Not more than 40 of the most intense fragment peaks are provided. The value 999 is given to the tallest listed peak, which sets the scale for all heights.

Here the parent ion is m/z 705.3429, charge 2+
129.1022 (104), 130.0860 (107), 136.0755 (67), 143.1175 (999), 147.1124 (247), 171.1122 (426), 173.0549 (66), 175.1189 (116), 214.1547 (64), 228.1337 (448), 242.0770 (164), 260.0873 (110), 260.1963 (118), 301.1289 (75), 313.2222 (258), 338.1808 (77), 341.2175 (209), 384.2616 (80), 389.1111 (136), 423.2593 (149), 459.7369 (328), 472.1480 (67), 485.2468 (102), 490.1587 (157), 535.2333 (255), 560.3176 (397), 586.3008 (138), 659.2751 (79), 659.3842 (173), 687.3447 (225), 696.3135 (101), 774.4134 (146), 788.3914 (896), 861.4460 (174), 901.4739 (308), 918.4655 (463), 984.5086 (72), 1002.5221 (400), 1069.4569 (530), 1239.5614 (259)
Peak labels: 147.1124 = y1+ +K; 260.1963 = y2+ +L; 423.2593 = y3+ +Y; 560.3176 = y4+ +H; 659.3842 = y5+ +V; 774.4134 = y6+ +D; 861.4460 = y7+ +S; 918.4655 = y8+ +G; 459.7369 = y8++; 1069.4569 = y9+ +C[Trioxidation]; 535.2333 = y9++; 1239.5614 = y11+ +GI; 171.1122 = b2+ +AV; 228.1337 = b3+ +G; 341.2175 = b4+ +I; 129.1022 = y1-H2O+; 130.0860 = y1-NH3+; 143.1175 = a2+; 313.2222 = a4+; 242.0770 = int GSD-H2O; 260.0873 = int GSD; 301.1289 = int HY; 136.0755 = imm(Y)
Leading candidate: AVGIC[Trioxidation]GSDVHYLK
Match probability: 90%
PTMs: trioxidation on C5
Chemical formula: C60H96N16O21S
Calculated monoisotopic mass: 1408.6657 Da
Intensity explained: 67%
Bond coverage: 11 of 12
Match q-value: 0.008
Source protein: Enoyl reductase (ER) domain-containing protein (AXG93_2528s2020, A0A176WPT1)
Taxon: Marchantia polymorpha
Measured neutral mass: 1408.671 Da

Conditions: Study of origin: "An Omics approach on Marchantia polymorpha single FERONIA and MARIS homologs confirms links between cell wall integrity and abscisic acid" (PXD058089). This one is from Marchantia polymorpha. Experimental condition: run type: fraction series; material: thallus with rhizoids; pooled conditions: Tak-1, Tak-2, Mpfer-1, Mpmri-1; extract: strong cation exchange fractionation; fraction: SCX fraction 5. Proteolytic enzyme: trypsin. The instrument was Q Exactive Plus, and the fragmentation method was HCD.